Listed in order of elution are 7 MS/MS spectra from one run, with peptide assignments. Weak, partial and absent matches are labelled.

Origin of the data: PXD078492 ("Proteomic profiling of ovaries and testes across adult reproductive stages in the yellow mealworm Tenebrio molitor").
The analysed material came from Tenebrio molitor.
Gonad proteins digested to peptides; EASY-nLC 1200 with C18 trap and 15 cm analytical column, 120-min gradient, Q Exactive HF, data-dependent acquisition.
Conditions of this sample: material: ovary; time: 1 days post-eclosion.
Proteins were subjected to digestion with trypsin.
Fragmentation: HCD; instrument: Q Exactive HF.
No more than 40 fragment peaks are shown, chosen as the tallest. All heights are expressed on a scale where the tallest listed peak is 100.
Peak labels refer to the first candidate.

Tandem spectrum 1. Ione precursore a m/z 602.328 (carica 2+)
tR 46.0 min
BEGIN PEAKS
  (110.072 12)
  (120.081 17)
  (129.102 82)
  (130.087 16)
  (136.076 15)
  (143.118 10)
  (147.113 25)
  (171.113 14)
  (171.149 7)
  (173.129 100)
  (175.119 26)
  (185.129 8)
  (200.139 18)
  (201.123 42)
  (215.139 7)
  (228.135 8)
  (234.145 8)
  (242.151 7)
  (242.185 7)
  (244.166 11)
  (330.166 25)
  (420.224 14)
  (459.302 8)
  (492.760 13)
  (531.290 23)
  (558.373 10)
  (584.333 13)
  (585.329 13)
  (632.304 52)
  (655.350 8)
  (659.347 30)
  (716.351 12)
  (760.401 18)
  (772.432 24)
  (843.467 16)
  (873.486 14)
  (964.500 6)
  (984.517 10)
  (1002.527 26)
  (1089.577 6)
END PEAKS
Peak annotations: 147.113 = y1 +K, 234.145 = y2 +S, 420.224 = y3 +W, 632.304 = y5 +PD, 760.401 = y6 +K, 873.486 = y7 +I, 1002.527 = y8 +E, 201.123 = b2 +TV, 330.166 = b3 +E, 129.102 = y1-H2O, 130.087 = y1-NH3, 984.517 = y8-H2O, 492.760 = y8-H2O(2+), 173.129 = a2, 242.185 = int. IK
Proposed peptides:
- TVEIKPDWSK with an M+1 precursor, 0.99

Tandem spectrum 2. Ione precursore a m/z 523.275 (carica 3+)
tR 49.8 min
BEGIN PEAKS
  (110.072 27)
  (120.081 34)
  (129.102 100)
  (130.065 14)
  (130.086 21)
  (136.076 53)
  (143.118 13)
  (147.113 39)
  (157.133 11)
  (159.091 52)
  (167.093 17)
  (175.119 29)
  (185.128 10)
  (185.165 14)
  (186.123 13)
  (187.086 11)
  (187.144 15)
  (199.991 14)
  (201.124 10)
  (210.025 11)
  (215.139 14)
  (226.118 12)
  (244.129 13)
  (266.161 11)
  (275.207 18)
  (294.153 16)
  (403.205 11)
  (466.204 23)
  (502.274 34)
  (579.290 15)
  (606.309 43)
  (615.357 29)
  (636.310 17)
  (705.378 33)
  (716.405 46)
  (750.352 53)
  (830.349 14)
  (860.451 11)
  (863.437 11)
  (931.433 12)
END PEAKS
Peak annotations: 147.113 = y1 +K, 275.207 = y2 +K, 606.309 = y5 +SED, 705.378 = y6 +V, 294.153 = b2 +H(cam)V, 466.204 = b4 +GD, 579.290 = b5 +L, 636.310 = b6 +G, 750.352 = b7 +N, 863.437 = b8 +I, 129.102 = y1-H2O, 130.086 = y1-NH3, 167.093 = a1, 266.161 = a2, 110.072 = imm. H
Proposed peptides:
- H(cam)VGDLGNIVSEDKK, 0.45
- (cam)-HVGDLGNIVSEDKK, 0.25
- something unlisted, 0.30

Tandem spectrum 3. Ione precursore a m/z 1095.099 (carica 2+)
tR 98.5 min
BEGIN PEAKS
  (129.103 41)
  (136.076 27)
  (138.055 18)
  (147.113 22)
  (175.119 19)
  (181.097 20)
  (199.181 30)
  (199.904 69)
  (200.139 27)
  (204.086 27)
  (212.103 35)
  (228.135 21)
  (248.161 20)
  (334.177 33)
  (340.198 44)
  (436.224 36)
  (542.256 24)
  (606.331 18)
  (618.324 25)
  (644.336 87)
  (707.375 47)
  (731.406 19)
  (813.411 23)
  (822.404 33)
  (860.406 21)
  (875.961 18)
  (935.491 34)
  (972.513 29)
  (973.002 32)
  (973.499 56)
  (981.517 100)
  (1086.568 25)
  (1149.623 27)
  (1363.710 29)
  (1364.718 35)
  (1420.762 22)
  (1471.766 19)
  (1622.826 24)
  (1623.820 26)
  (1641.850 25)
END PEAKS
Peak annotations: 147.113 = y1 +K, 248.161 = y2 +T, 436.224 = y4 +GM, 606.331 = y6 +GI, 707.375 = y7 +T, 822.404 = y8 +D, 935.491 = y9 +I, 1149.623 = y11 +TI, 1420.762 = y14 +GTL, 1622.826 = y16 +SD, 875.961 = y17(2+) +K, 981.517 = y19(2+) +PN, 129.103 = y1-H2O, 972.513 = y19-H2O(2+), 973.002 = y19-NH3(2+), 199.181 = a2, 228.135 = int. GIG, 340.198 = int. PNK, 542.256 = int. PNKSD, 973.499 = y19-NH3(2+) iso1, 1623.820 = y16 iso1
Proposed peptides:
- IIPNKSDGTLTIIDTGIGMTK with an M+1 precursor, 0.99

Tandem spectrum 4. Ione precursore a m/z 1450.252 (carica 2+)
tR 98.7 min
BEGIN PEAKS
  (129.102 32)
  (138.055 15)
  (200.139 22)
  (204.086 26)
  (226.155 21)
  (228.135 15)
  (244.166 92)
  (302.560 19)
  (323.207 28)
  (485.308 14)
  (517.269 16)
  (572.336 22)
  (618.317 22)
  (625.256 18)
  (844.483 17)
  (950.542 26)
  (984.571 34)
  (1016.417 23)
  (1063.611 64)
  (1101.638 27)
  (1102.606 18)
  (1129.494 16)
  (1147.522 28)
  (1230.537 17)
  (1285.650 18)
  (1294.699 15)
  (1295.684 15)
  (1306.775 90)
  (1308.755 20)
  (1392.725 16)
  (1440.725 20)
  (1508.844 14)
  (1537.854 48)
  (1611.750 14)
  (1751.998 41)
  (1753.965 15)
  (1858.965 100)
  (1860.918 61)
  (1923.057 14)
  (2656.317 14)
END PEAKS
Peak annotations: 244.166 = y2 +PK, 485.308 = y5 +GAI, 572.336 = y6 +S, 984.571 = y10, 1306.775 = y13 +PPK, 1537.854 = y16 +SGS, 1751.998 = y18 +TI, 1147.522 = b12, 129.102 = y1-H2O, 226.155 = y2-H2O, 1016.417 = b11-H2O, 1129.494 = b12-H2O, 1230.537 = b13-H2O, 1440.725 = precursor-H2O(2+), 228.135 = int. GGL, 323.207 = int. PPK
Proposed peptides:
- DSGGLTEDTTGITISGSPPKPTTISGAIPK with an M+1 precursor, 0.60
- something unlisted, 0.40

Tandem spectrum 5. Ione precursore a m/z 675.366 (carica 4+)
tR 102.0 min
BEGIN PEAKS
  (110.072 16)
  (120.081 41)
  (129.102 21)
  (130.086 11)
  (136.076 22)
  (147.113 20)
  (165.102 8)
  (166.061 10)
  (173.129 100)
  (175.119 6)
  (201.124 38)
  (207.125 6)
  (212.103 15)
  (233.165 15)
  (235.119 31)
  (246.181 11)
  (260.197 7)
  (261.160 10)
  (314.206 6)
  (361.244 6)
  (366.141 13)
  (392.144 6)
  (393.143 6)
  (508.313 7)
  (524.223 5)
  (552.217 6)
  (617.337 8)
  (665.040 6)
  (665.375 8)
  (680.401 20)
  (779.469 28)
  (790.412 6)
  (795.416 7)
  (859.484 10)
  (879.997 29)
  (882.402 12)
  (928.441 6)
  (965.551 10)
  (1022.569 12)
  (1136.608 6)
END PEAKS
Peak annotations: 147.113 = y1 +K, 246.181 = y2 +V, 173.129 = y3(2+) +V, 879.997 = y17(2+), 665.040 = y19(3+) +PH, 795.416 = y22(3+) +FED, 201.124 = b2 +SI, 314.206 = b3 +I, 129.102 = y1-H2O, 130.086 = y1-NH3, 207.125 = int. PH-CO, 233.165 = int. IF-CO, 235.119 = int. PH, 261.160 = int. IF, 392.144 = int. FED, 110.072 = imm. H, 120.081 = imm. F, 665.375 = y19(3+) iso1
Proposed peptides:
- SIIFEDPHPVNSPHANVNSILAVVK with an M+1 precursor, 0.90

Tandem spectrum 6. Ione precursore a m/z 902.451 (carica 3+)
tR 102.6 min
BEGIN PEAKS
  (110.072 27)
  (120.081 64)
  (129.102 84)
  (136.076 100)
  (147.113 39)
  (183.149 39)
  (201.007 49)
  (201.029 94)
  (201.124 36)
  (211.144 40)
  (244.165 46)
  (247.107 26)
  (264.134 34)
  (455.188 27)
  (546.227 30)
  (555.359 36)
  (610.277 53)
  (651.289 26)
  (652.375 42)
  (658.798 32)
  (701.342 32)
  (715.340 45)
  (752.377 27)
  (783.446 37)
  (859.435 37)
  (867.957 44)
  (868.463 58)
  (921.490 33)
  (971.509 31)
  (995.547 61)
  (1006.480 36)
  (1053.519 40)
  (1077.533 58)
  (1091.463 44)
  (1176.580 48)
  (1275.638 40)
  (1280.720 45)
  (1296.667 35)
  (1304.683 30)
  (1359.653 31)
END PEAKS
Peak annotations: 147.113 = y1 +K, 1006.480 = y8, 1077.533 = y9 +A, 1176.580 = y10 +V, 1275.638 = y11 +V, 715.340 = b6, 610.277 = b10(2+), 658.798 = b11(2+) +P, 129.102 = y1-H2O, 455.188 = int. AYYG, 120.081 = imm. F, 136.076 = imm. Y
Proposed peptides:
- KSDNRNDFQNPLVVAYYGVDYVK with an M+1 precursor, 0.90

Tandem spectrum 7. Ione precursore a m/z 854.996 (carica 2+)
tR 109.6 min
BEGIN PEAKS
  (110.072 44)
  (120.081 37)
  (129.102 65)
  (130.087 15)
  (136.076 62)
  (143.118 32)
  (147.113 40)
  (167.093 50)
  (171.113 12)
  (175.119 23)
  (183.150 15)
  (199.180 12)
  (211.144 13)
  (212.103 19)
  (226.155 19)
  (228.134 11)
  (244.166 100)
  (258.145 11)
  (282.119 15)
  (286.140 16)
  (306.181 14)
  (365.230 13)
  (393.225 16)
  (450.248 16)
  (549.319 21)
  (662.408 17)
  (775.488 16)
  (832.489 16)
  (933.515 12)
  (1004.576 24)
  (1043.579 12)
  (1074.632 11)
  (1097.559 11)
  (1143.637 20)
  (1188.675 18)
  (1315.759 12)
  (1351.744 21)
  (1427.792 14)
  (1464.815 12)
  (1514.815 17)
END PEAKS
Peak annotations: 147.113 = y1 +K, 244.166 = y2 +P, 933.515 = y8, 1315.759 = y12, 393.225 = b4, 450.248 = b5 +G, 549.319 = b6 +V, 662.408 = b7 +L, 775.488 = b8 +L, 832.489 = b9 +G, 1074.632 = b11 +LE, 1188.675 = b12 +N, 1351.744 = b13 +Y, 1464.815 = b14 +I, 130.087 = y1-NH3, 226.155 = y2-H2O, 129.102 = a2, 365.230 = a4, 143.118 = int. LG-CO, 171.113 = int. LG, 183.150 = int. IP-CO, 211.144 = int. IP, 110.072 = imm. H, 136.076 = imm. Y
Proposed peptides:
- GVVHGVLLGLENYIPK with an M+1 precursor, 0.99